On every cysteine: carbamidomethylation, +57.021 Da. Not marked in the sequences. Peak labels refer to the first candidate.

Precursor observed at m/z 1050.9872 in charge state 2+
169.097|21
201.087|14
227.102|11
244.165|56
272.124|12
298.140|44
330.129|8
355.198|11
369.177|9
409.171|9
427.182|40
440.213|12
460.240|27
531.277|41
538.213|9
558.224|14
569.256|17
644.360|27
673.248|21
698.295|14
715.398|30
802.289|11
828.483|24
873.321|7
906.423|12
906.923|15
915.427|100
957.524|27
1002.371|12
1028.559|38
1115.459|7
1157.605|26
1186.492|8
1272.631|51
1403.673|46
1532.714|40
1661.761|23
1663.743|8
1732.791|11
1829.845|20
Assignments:
- 244.165: y2 +PK
- 460.240: y4 +SE
- 531.277: y5 +A
- 644.360: y6 +L
- 715.398: y7 +A
- 828.483: y8 +L
- 957.524: y9 +E
- 1028.559: y10 +A
- 1157.605: y11 +E
- 1272.631: y12 +D
- 1403.673: y13 +M
- 1532.714: y14 +E
- 1661.761: y15 +E
- 1732.791: y16 +A
- 1829.845: y17 +P
- 915.427: y17++
- 272.124: b3 +AAE
- 369.177: b4 +P
- 440.213: b5 +A
- 569.256: b6 +E
- 698.295: b7 +E
- 355.198: y3-H2O
- 906.423: y17-H2O++
- 169.097: PA internal
- 201.087: AE internal
- 227.102: EP internal
- 298.140: AEP internal
- 330.129: AEE internal
- 427.182: EPAE internal
- 558.224: PAEEM internal
- 673.248: PAEEMD internal
- 906.923: y17-H2O++ iso1
Call: AAEPAEEMDEAELALASEPK
Match confidence: 0.99
Lower-ranked matches: nothing close
PTMs: none
Formula: C88H141N21O36S
Calculated mass: 2099.9569 Da
Precursor error: +1.4 ppm
Intensity explained: 92%
Cleavages seen: 15 of 19
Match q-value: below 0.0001
Protein match: Elongation factor 1-gamma (NEZAVI_LOCUS11495, A0A9P0MRW8)
Organism: Nezara viridula
Stretches of unproven order: A1-E3, S17-E18, P19-K20

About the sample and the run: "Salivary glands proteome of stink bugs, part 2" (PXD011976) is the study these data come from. The sample analysed here came from Nezara viridula. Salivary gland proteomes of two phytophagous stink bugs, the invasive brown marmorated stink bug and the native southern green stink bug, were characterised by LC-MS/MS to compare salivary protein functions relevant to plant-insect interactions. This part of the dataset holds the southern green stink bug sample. The sample: material: salivary glands; sex and stage: mature female; extract: soluble protein extract, trypsin digest. The proteins had been digested by trypsin. Acquired on Q Exactive Plus.